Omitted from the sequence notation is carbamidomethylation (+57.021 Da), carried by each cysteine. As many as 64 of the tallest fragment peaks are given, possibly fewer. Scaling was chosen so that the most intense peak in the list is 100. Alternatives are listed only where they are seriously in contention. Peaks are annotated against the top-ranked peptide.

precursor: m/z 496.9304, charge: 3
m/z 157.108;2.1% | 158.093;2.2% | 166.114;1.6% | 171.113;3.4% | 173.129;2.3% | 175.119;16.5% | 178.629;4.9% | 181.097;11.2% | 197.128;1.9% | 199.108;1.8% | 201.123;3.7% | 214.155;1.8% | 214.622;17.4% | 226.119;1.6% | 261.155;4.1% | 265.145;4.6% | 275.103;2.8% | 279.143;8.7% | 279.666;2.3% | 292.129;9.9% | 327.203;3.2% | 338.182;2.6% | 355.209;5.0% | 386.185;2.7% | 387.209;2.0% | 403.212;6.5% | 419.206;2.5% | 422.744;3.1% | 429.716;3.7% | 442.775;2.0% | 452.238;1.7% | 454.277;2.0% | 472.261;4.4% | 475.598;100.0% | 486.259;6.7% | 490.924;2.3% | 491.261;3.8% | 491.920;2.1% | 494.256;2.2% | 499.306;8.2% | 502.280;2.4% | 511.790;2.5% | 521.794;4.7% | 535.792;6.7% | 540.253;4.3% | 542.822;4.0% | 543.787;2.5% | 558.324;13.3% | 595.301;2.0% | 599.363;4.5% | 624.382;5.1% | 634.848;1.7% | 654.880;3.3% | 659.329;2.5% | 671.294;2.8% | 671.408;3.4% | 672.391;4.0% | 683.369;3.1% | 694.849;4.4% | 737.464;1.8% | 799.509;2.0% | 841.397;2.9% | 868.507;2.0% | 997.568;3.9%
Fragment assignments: {"475.598": "p-64^3+", "214.622": "b3^2+", "175.119": "y1", "279.143": "b4^2+", "403.212": "y3", "540.253": "b4-17", "672.391": "y6", "491.261": "p-18^3+ iso1", "386.185": "y3-17", "543.787": "b9^2+", "502.280": "y4", "490.924": "p-18^3+", "158.093": "y1-17", "494.256": "b8^2+", "157.108": "b2^2+", "868.507": "y8-64"}
Interpretation: RRDEM(+15.99)LGLVPMR (confidence 60%); else RRDEMLGLVPM(+15.99)R (confidence 35%)
The doubt is over which residue is modified.
From protein: DNA repair protein RAD50 (RAD50, Q92878)
Taxon: Homo sapiens
Measured neutral mass: 1487.769 Da

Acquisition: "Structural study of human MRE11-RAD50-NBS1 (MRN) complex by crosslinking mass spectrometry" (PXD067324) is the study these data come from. Sample origin: Homo sapiens. MRN (Expi293F) with 80 bp dsDNA, ATP and ATM crosslinked with BS3, SDS-PAGE, in-gel trypsin digestion, C18 StageTips; EASY-nLC 1200 55 cm C18 column, Orbitrap Exploris 480 DDA top10, stepped HCD; xiSEARCH crosslink search. Digest: trypsin. Mass spectrometer: Orbitrap Exploris 480. Fragment m/z values are singly charged equivalents where a charge could be assigned, and as recorded otherwise.